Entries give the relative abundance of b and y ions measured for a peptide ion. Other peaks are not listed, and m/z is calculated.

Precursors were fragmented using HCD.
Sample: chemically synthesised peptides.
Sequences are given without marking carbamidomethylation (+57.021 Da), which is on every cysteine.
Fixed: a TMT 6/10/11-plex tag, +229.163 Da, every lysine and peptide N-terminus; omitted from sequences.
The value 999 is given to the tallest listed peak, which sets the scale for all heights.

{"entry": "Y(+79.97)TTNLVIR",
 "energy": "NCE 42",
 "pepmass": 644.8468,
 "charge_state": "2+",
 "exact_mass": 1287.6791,
 "Mz": [175.119, 789.338, 902.422, 288.203, 387.271, 473.200, 1001.491, 574.248, 675.295, 500.355, 614.398, 816.494, 715.446],
 "intensity": [999, 310, 260, 190, 130, 100, 80, 50, 50, 40, 30, 30, 20],
 "label": ["y1", "b4", "b5", "y2", "y3", "b1", "b6", "b2", "b3", "y4", "y5", "y7", "y6"]}

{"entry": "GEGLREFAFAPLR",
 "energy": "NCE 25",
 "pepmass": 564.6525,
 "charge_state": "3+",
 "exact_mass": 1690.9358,
 "Mz": [759.419, 175.119, 654.351, 371.724, 638.862],
 "intensity": [999, 666, 666, 333, 333],
 "label": ["b12++", "y1", "b10++", "b5++", "y11++"]}

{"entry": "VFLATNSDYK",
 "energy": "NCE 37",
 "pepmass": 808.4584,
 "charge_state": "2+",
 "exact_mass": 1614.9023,
 "Mz": [539.339, 329.239, 476.307, 589.391, 376.276, 660.428, 1027.526, 956.489, 1077.578, 1287.678, 855.441, 741.398, 1140.610, 761.476, 654.366, 875.519, 962.551, 1240.641],
 "intensity": [999, 839, 799, 549, 360, 360, 290, 260, 260, 230, 170, 160, 150, 140, 130, 80, 40, 40],
 "label": ["y2", "b1", "b2", "b3", "y1", "b4", "y7", "y6", "b8", "y9", "y5", "y4", "y8", "b5", "y3", "b6", "b7", "b9"]}

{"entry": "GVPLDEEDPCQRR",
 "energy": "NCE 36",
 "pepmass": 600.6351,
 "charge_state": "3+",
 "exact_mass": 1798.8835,
 "Mz": [358.685, 386.260, 1084.536, 711.424, 545.241, 175.119, 840.466, 287.192, 416.198, 596.397, 716.362, 480.719, 707.823, 969.509],
 "intensity": [999, 210, 210, 160, 120, 90, 50, 40, 40, 40, 40, 30, 30, 20],
 "label": ["y5++", "b2", "b8", "b5", "y8++", "y1", "b6", "b1", "y6++", "b4", "y5", "y7++", "y11++", "b7"]}

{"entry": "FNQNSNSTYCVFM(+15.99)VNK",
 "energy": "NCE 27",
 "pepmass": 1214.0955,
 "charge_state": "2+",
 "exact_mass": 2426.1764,
 "Mz": [490.319, 376.276, 589.387, 736.422, 883.491, 377.239, 733.383, 619.340, 934.458, 1142.590, 1122.538, 491.282, 820.415, 1021.490, 1285.601, 982.559, 1445.632, 1544.700],
 "intensity": [999, 615, 507, 461, 430, 415, 353, 277, 277, 261, 246, 230, 230, 200, 184, 138, 138, 138],
 "label": ["y2", "y1", "y3", "y4", "y5", "b1", "b4", "b3", "b6", "y7", "b8", "b2", "b5", "b7", "b9", "y6", "b10", "b11"]}

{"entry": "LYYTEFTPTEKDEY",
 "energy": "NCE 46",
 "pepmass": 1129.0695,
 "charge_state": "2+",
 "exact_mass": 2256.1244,
 "Mz": [343.254, 506.318, 669.381, 899.471, 770.429, 783.409, 1046.540, 1110.552, 912.451],
 "intensity": [999, 390, 140, 90, 80, 40, 20, 20, 10],
 "label": ["b1", "b2", "b3", "b5", "b4", "y4", "b6", "y7", "y5"]}

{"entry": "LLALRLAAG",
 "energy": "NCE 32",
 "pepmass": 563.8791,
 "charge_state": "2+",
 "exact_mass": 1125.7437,
 "Mz": [784.504, 398.784, 526.363, 343.254, 527.375, 671.420, 490.845, 456.338, 640.460, 147.076, 455.326, 600.383, 218.114, 331.198, 796.561],
 "intensity": [999, 619, 519, 500, 500, 440, 420, 310, 220, 160, 150, 140, 70, 20, 20],
 "label": ["y8", "b5++", "b8++", "b1", "b3", "y7", "b7++", "b2", "b4", "y2", "b6++", "y6", "y3", "y4", "b5"]}

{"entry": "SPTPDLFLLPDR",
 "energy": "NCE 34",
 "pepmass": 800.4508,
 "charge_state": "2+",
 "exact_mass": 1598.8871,
 "Mz": [317.202, 873.519, 175.119, 1283.699, 727.382, 387.199, 515.303, 840.466, 987.535, 1085.599, 1100.619, 1213.703, 500.283, 1425.783, 760.435, 988.546, 613.367, 543.303, 494.777, 414.255],
 "intensity": [999, 709, 599, 559, 549, 260, 210, 210, 210, 210, 190, 170, 100, 100, 90, 90, 70, 40, 20, 10],
 "label": ["b1", "y7", "y1", "y11", "b5", "y3", "b3", "b6", "b7", "y9", "b8", "b9", "y4", "b11", "y6", "y8", "y5", "y9++", "y8++", "b2"]}

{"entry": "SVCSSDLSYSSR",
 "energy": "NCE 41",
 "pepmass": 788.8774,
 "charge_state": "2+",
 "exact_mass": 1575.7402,
 "Mz": [865.392, 712.362, 317.202, 175.119, 416.271, 1065.508, 1161.484, 978.476, 576.301, 1001.453, 1260.552, 914.421, 262.151, 599.278, 663.333, 750.365, 349.183, 512.246, 827.389],
 "intensity": [999, 839, 420, 350, 200, 190, 180, 160, 150, 130, 130, 120, 90, 90, 90, 90, 80, 70, 40],
 "label": ["b6", "y6", "b1", "y1", "b2", "b8", "y10", "b7", "b3", "y9", "y11", "y8", "y2", "y5", "b4", "b5", "y3", "y4", "y7"]}

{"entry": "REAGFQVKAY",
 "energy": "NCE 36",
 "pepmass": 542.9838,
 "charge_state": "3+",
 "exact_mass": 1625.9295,
 "Mz": [610.376, 459.753, 709.445, 918.500, 509.288, 182.081, 790.441, 687.917, 1017.568, 837.503, 395.724, 253.118, 258.161, 322.190, 643.372, 193.639, 723.435, 515.314, 1112.630, 293.679, 1041.593],
 "intensity": [999, 909, 589, 360, 300, 240, 240, 230, 200, 190, 140, 100, 90, 90, 90, 50, 50, 40, 40, 30, 30],
 "label": ["y3", "b6++", "y4", "b6", "b7++", "y1", "b5", "b8++", "b7", "y5", "b5++", "y2", "b2++", "b4++", "b4", "b1++", "b9++", "b2", "y8", "b3++", "y7"]}

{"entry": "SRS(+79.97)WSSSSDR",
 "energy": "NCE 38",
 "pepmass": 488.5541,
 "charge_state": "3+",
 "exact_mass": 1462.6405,
 "Mz": [175.119, 551.242, 237.155, 638.274, 464.210, 320.654, 824.353, 377.178, 317.202, 473.303, 645.272],
 "intensity": [999, 430, 420, 400, 290, 200, 200, 120, 70, 60, 60],
 "label": ["y1", "y5", "b2++", "y6", "y4", "b3++", "y7", "y3", "b1", "b2", "b9++"]}

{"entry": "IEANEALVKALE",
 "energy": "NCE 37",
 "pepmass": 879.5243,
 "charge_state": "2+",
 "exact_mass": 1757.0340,
 "Mz": [713.937, 857.457, 970.541, 749.456, 689.440, 786.419, 1069.609, 472.297, 343.254, 805.998, 788.508, 657.377, 972.629, 543.334, 1415.794, 901.592, 1286.752, 1215.715, 1101.672],
 "intensity": [999, 799, 799, 759, 569, 569, 559, 529, 440, 420, 300, 280, 260, 240, 230, 200, 190, 140, 110],
 "label": ["b9++", "b6", "b7", "b10++", "y4", "b5", "b8", "b2", "b1", "b11++", "y5", "b4", "y7", "b3", "y11", "y6", "y10", "y9", "y8"]}